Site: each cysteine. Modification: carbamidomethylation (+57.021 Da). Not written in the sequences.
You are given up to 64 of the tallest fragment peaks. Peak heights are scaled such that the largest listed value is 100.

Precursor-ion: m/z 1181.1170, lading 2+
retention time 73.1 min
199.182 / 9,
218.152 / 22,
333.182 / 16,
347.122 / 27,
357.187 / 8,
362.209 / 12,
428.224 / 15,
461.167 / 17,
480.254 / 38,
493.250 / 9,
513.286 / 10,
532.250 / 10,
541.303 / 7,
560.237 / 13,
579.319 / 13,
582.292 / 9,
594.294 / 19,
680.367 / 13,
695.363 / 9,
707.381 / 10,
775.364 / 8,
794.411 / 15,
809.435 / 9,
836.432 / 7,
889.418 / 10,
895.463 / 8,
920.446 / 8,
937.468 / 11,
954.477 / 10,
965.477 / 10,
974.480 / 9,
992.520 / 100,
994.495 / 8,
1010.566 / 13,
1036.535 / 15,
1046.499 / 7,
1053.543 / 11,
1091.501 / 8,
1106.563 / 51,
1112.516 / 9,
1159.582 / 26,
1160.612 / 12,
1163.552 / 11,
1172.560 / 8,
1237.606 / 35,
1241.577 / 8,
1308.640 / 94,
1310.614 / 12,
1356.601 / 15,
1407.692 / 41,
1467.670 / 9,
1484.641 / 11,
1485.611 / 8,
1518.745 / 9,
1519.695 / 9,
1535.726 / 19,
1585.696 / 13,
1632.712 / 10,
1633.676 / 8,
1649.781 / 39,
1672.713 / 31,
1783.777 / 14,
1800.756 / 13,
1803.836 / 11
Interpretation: LIGDAAKNQVAM(+15.99)NPQNTVFDAK
Assignment confidence: fairly high
Modifications: oxidation on M12; Share of listed intensity explained: 15%; Backbone bonds with an ion: 8 of 21; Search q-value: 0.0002; Measured neutral mass: 2360.219 Da; Order taken from the database: L1-A6, K7-V10, A11-Q15, A21-K22
Marked peaks:
199.182 / 9 a2,
218.152 / 22 y2,
333.182 / 16 y3,
347.122 / 27 ?,
357.187 / 8 ?,
362.209 / 12 ?,
428.224 / 15 ?,
461.167 / 17 ?,
480.254 / 38 y4,
493.250 / 9 ?,
513.286 / 10 ?,
532.250 / 10 ?,
541.303 / 7 b6,
560.237 / 13 ?,
579.319 / 13 y5,
582.292 / 9 ?,
594.294 / 19 ?,
680.367 / 13 y6,
695.363 / 9 ?,
707.381 / 10 ?,
775.364 / 8 ?,
794.411 / 15 y7,
809.435 / 9 ?,
836.432 / 7 ?,
889.418 / 10 ?,
895.463 / 8 ?,
920.446 / 8 ?,
937.468 / 11 y17-18(2+),
954.477 / 10 ?,
965.477 / 10 ?,
974.480 / 9 ?,
992.520 / 100 ?,
994.495 / 8 ?,
1010.566 / 13 b10,
1036.535 / 15 ?,
1046.499 / 7 ?,
1053.543 / 11 ?,
1091.501 / 8 ?,
1106.563 / 51 ?,
1112.516 / 9 ?,
1159.582 / 26 ?,
1160.612 / 12 ?,
1163.552 / 11 ?,
1172.560 / 8 ?,
1237.606 / 35 ?,
1241.577 / 8 ?,
1308.640 / 94 ?,
1310.614 / 12 ?,
1356.601 / 15 ?,
1407.692 / 41 ?,
1467.670 / 9 ?,
1484.641 / 11 ?,
1485.611 / 8 ?,
1518.745 / 9 ?,
1519.695 / 9 ?,
1535.726 / 19 ?,
1585.696 / 13 ?,
1632.712 / 10 ?,
1633.676 / 8 ?,
1649.781 / 39 ?,
1672.713 / 31 ?,
1783.777 / 14 ?,
1800.756 / 13 ?,
1803.836 / 11 ?

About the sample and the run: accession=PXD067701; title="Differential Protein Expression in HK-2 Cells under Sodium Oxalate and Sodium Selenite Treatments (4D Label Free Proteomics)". organism=Homo sapiens. Conditions of this sample: strain: HK-2; material: cells; treatment: sodium oxalate. Enzymatic digestion was performed using trypsin. Instrument used: Q Exactive. Fragmentation used: HCD.